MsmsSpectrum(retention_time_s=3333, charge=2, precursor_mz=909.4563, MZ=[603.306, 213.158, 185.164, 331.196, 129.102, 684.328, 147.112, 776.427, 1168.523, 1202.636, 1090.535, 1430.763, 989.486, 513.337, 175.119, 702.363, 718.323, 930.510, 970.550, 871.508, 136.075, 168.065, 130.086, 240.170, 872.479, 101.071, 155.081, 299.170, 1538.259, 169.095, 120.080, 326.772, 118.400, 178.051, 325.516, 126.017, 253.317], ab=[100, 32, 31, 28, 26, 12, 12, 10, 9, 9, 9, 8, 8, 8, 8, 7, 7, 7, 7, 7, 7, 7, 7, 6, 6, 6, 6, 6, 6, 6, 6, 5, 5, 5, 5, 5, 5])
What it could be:
  VLLSDEATSALDPETTR | 90%
Modified residues: none
Molecular formula: C76H128N20O31
Theoretical neutral mass: 1816.9054 Da
Error: -4.1 ppm
Intensity explained: 44%
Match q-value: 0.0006
Species: Streptomyces coelicolor
Observed mass: 1816.898 Da
Order not fixed by the main ion series: V1-L2, L3-A7, S9-L11, P13-T16
Labelled peaks:
175.119 → y1 +R
603.306 → y5
718.323 → y6 +D
989.486 → y9 +SAL
1090.535 → y10 +T
213.158 → b2 +VL
185.164 → a2

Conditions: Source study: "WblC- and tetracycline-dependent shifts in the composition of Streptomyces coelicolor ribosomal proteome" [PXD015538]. In terms of species, the sample is from Streptomyces coelicolor A3(2). Conditions of this sample: strain: A3(2); material: 70S ribosome fraction; genotype: wild type; treatment: untreated. Protein cleavage by trypsin. The spectra come from Q Exactive, and fragmentation was by HCD.